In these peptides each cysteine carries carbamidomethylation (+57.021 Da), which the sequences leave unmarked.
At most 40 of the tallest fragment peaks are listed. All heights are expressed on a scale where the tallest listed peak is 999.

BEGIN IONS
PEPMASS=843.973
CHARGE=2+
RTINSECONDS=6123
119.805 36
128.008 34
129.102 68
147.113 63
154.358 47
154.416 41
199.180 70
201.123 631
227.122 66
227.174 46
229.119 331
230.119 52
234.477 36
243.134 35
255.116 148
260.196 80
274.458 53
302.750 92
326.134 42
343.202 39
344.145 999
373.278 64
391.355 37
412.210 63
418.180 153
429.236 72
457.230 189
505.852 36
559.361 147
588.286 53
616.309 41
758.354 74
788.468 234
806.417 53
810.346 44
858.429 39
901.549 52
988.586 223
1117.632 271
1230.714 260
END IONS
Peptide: DLDILESLTQWLLK
Assignment confidence: 99%
Formula: C78H127N17O24 | Calculated mass: 1685.9240 Da | Backbone bonds with an ion: 11 of 13 | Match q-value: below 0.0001 | Organism: Drosophila melanogaster | Measured neutral mass: 1685.931 Da | Stretches of unproven order: D1-L2, T9-Q10
Peak assignments:
y1 147.113
y2 260.196
y3 373.278
y4 559.361
y6 788.468
y7 901.549
y8 988.586
y9 1117.632
y10 1230.714
b2 229.119
b3 344.145
b4 457.230
y1-H2O 129.102
b3-H2O 326.134
a2 201.123
a4 429.236
internal IL-CO 199.180
internal IL 227.174
internal LE 243.134

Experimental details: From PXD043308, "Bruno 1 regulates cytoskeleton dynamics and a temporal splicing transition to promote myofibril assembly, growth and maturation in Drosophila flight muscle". The sample derives from Drosophila melanogaster. Recorded for this sample: material: flight muscle. Cleavage enzyme: trypsin. Spectra were recorded on Q Exactive HF using HCD fragmentation.